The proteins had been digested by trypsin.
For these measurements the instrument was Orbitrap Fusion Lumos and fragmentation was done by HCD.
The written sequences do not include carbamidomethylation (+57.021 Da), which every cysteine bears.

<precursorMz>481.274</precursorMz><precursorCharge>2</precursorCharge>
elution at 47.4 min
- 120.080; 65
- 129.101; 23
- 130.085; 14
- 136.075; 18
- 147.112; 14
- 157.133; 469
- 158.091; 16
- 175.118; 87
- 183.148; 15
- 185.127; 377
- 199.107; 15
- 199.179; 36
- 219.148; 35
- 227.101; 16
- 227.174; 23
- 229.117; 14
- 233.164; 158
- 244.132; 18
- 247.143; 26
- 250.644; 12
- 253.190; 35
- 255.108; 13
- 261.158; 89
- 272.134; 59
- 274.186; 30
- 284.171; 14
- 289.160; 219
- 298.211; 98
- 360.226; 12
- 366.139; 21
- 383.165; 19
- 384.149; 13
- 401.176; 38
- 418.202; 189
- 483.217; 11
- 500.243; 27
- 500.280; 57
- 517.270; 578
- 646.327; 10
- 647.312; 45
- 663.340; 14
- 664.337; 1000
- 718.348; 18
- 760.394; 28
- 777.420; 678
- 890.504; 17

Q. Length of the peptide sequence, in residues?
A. 8 residues.

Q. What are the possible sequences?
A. ALLFVENR
Conf.: 99%

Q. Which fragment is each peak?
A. 175.118 (y_1), 289.160 (y_2), 418.202 (y_3), 517.270 (y_4), 664.337 (y_5), 777.420 (y_6), 890.504 (y_7), 185.127 (b_2), 298.211 (b_3), 158.091 (y_1-NH3), 272.134 (y_2-NH3), 401.176 (y_3-NH3), 500.243 (y_4-NH3), 646.327 (y_5-H2O), 647.312 (y_5-NH3), 760.394 (y_6-NH3), 157.133 (a_2), 199.179 (int LL-CO), 219.148 (int FV-CO), 227.174 (int LL), 229.117 (int VE), 233.164 (int LF-CO), 247.143 (int FV), 261.158 (int LF), 360.226 (int LFV), 120.080 (Imm-F)